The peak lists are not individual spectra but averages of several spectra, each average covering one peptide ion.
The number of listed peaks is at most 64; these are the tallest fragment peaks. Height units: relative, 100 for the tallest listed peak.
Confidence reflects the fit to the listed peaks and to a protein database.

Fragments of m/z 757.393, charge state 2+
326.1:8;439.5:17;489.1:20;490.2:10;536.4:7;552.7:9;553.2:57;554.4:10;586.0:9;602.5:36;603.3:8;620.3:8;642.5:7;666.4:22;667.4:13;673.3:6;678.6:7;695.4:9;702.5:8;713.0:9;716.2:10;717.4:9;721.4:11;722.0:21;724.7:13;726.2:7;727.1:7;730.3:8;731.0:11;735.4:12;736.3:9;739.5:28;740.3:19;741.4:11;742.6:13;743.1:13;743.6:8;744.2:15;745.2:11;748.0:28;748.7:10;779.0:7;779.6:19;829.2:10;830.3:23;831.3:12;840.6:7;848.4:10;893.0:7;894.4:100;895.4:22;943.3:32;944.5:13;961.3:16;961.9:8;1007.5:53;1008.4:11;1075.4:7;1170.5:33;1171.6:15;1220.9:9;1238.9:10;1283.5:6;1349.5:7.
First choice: ETIYIDLLNYEK - 99%
PTMs: none
Theoretical neutral mass: 1512.7712 Da
Bonds covered: 8 of 11
From protein: Pof6 interactor protein 1 (sip1, O42998)
Organism: Schizosaccharomyces pombe
Order taken from the database: E1-T2, Y10-K12
Annotated peaks:
326.1 → b3-H2O
489.1 → b4-H2O
553.2 → y4
586.0 → y9(2+)
620.3 → b5
642.5 → y10(2+)
666.4 → y5
735.4 → b6
748.7 → parent-H2O(2+)
779.6 → y6
830.3 → b7-H2O
831.3 → b7-H2O M+1
848.4 → b7
894.4 → y7
895.4 → y7 M+1
961.3 → b8
1007.5 → y8
1008.4 → y8 M+1
1075.4 → b9
1170.5 → y9
1171.6 → y9 M+1
1283.5 → y10
1349.5 → b11-H2O

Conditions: Source organism: Schizosaccharomyces pombe. The spectra were recorded with CID fragmentation. Expect fragment mass errors of up to 0.5 m/z.